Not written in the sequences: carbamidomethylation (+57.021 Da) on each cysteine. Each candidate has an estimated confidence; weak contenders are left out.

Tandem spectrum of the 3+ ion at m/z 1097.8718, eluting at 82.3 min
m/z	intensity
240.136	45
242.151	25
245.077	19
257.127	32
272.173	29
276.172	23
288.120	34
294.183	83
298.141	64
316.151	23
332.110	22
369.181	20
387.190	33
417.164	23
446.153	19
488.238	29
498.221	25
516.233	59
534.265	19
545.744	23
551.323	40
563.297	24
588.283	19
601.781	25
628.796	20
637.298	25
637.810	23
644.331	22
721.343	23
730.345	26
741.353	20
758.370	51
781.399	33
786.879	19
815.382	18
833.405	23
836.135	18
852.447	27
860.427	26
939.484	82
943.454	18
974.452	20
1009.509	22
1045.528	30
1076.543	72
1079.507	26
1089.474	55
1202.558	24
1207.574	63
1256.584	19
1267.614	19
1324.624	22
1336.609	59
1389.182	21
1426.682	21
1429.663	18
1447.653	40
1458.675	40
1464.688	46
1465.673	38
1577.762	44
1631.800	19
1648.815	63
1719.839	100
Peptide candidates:
1. VSEAEKNSEDLAGQIAALQEMHSATEEKFK isolated at M+1: favoured, 80%
2. VSEAEKNSEDLAGQ[+0.9840]IAALQEMHSATEEKFK: outside chance, 10%
Deamidation and a 13C precursor both add about 1 Da.
Protein's organism: Kuenenia stuttgartiensis
Measured neutral mass: 3290.594 Da (M+1 peak)
Interpreted peaks (top candidate):
mz,ion
294.183,y2
551.323,y4
781.399,y6
852.447,y7
939.484,y8
1076.543,y9
1207.574,y10
1336.609,y11
1464.688,y12
1577.762,y13
1648.815,y14
1719.839,y15
860.427,y15^2+
1009.509,y18^2+
316.151,b3
387.190,b4
516.233,b5
644.331,b6
758.370,b7
974.452,b9
1089.474,b10
1202.558,b11
601.781,b11^2+
637.298,b12^2+
1458.675,b14
276.172,y2-H2O
1447.653,y12-NH3
1631.800,y14-NH3
298.141,b3-H2O
369.181,b4-H2O
498.221,b5-H2O
741.353,b7-NH3
1256.584,b12-NH3
628.796,b12-NH3^2+
488.238,a5
242.151,int QI
245.077,int ED
257.127,int AGQ
288.120,int SEA
332.110,int SED
417.164,int SEAE
446.153,int NSED

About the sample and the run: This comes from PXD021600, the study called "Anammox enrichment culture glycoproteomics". The study covers Candidatus Kuenenia stuttgartensis and Candidatus Brocadia sapporoensis. Recorded for this sample: material: enrichment culture biomass. The digest was prepared with trypsin. Instrument used: Q Exactive. Fragmentation used: HCD.